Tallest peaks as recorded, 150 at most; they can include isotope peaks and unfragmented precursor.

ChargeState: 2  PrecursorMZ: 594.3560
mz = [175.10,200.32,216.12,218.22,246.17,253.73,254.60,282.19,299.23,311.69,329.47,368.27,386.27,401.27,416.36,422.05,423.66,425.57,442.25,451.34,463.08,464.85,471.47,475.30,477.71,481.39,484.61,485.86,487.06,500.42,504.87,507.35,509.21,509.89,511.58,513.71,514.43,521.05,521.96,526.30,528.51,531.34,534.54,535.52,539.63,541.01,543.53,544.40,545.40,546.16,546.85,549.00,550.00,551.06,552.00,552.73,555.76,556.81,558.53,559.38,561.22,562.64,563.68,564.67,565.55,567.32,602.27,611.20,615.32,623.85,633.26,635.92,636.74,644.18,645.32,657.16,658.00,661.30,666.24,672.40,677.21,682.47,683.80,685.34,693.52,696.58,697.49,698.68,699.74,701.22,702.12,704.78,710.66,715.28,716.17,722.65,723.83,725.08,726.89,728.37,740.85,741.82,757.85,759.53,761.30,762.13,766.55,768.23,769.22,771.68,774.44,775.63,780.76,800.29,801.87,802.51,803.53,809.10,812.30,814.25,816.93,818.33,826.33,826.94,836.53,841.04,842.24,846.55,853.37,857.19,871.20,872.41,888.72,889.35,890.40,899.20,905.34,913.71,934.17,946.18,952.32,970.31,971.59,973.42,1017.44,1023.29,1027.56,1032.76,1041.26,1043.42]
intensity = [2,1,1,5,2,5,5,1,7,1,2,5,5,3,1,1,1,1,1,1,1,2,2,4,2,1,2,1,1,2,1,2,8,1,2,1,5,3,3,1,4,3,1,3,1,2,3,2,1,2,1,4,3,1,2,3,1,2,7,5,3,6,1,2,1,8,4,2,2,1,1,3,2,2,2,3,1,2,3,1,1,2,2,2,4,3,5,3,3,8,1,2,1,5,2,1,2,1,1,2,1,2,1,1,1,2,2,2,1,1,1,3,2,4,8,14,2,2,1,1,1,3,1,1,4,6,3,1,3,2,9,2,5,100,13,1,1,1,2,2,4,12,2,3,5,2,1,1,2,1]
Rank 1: [Carbamidomethyl]-LKSTVAALEAK (prob. 85%)
Modifications: carbamidomethylation on the N-terminus
Formula: C52H94N14O17
Theoretical neutral mass: 1186.6921 Da
Explained intensity: 40%
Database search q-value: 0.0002
Protein match: Myosin-11 (Myh11, O08638)
Taxon: Mus musculus
Stretches of unproven order: L8-E9, A10-K11
Peak identities: y2+ at 218.22; b2+ at 299.23; b3+ at 386.27; y10++ at 509.21; y5+ at 531.34; y6+ at 602.27; b6+ at 657.16; b6+ 13C at 658.00; y7+ at 701.22; y7+ 13C at 702.12; b7+ at 728.37; y8+ at 802.51; y8+ 13C at 803.53; y9-H2O+ at 871.20; y9+ at 889.35; y9+ 13C at 890.40; b9+ at 970.31; y10+ at 1017.44

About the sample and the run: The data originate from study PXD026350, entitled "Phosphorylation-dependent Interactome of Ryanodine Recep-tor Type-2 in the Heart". organism=Mus musculus. Digestion was done with trypsin. The fragmentation method was CID, and the measurements were made on LTQ Orbitrap Discovery. The fragment scans are low resolution (about ±0.5 m/z).